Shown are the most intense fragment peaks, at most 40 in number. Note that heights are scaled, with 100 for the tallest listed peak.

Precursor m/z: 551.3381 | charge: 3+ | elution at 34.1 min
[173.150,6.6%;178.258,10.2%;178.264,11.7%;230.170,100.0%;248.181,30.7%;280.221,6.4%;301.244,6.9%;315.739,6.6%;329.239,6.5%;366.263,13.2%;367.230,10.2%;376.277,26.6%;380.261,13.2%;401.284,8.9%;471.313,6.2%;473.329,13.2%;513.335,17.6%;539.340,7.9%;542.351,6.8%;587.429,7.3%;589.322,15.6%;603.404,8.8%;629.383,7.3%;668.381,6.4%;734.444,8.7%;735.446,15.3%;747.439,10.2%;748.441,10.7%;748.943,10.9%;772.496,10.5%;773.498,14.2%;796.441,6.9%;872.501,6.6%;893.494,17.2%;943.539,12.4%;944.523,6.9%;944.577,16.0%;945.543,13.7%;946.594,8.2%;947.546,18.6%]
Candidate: (+229.16)-K(+229.16)ATPGAEYK(+229.16)
Match confidence: confident
Modifications: a TMT 6/10/11-plex tag on the N-terminus, a TMT 6/10/11-plex tag on K1 and a TMT 6/10/11-plex tag on K9 | Monoisotopic mass: 1650.9913 Da | Precursor error: +0.7 ppm | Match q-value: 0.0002
Peak identities:
230.17,whole tag
376.28,y1
893.49,y6
380.26,b3++
539.34,y2
587.43,b1
796.44,y5
668.38,y3

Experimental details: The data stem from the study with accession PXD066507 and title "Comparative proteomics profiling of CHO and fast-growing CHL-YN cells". The sample under study is from Cricetulus griseus. The enzyme used for digestion was trypsin. Run on Orbitrap Fusion Lumos, fragmented with HCD.